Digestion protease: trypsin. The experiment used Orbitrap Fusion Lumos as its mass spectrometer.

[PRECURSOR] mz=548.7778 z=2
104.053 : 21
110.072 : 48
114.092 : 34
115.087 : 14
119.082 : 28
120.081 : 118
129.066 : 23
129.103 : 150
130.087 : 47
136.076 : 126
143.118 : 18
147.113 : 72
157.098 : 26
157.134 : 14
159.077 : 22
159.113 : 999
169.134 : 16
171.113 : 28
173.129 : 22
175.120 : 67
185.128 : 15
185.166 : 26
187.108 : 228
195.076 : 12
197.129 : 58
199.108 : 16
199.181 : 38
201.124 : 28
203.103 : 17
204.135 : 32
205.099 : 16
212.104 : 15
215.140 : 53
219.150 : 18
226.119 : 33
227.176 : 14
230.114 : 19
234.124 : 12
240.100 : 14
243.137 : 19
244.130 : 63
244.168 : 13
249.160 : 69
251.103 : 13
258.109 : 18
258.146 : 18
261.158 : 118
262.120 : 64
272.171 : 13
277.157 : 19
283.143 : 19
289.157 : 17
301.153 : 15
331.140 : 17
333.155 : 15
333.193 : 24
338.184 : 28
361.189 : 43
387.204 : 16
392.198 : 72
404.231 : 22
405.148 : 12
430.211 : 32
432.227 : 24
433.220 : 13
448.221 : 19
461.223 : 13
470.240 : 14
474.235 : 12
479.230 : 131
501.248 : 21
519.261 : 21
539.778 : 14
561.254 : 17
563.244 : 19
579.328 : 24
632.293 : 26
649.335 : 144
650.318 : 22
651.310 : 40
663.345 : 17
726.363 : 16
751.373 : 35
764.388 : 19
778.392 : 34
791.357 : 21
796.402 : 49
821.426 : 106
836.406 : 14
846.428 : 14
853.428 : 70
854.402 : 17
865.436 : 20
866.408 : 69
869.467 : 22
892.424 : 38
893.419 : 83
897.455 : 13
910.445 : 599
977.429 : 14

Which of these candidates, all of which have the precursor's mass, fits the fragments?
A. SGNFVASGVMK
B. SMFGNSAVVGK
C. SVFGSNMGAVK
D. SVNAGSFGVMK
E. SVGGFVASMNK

Pick E, SVGGFVASMNK. How many b and y ions does each candidate match? 1 for A, 3 for B, 3 for C, 5 for D and 13 for E.

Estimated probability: 0.98
Matched peaks:
a2: 159.11
y9: 910.45
b2: 187.11
y1-H2O: 129.10
y6: 649.34
y4: 479.23
F immonium: 120.08
y2: 261.16
y9-NH3: 893.42
y1: 147.11
y3: 392.20
y8: 853.43
internal-GGF: 262.12
b3: 244.13
y7: 796.40
y1-NH3: 130.09
internal-VGGF: 361.19
y7-H2O: 778.39
b3-H2O: 226.12
b5-H2O: 430.21
internal-VA: 171.11
internal-VG: 157.10
internal-AS: 159.08
M immonium: 104.05
b5: 448.22
b4-H2O: 283.14
internal-VA-CO: 143.12
internal-VAS: 258.15
internal-GF: 205.10
b4: 301.15
b9: 836.41
parent-H2O^2: 539.78
y4-H2O: 461.22